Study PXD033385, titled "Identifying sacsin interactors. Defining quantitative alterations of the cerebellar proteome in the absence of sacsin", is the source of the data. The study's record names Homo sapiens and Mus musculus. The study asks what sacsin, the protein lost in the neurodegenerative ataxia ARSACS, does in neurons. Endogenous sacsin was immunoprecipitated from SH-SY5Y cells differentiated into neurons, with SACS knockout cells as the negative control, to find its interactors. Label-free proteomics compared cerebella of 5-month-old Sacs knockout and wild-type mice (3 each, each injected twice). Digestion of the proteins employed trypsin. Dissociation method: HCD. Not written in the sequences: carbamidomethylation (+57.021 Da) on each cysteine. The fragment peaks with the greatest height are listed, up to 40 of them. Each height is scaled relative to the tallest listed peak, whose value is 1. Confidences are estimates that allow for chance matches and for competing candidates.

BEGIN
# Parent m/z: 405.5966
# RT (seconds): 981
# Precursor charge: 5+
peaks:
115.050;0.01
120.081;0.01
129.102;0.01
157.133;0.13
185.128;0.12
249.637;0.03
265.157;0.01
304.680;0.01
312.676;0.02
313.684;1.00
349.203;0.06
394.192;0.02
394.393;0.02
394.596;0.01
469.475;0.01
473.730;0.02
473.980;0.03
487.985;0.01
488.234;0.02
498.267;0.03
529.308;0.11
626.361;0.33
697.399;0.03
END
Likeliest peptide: EEEHFSQSMVPPPKPER
Reliability: low
Neutral mass: 2022.947 Da
Annotated peaks:
| m/z | ion |
|---|---|
| 120.081 | F immonium |
| 265.157 | y4++ |
| 304.680 | y5-H2O++ |
| 313.684 | y5++ |
| 529.308 | y4 |
| 626.361 | y5 |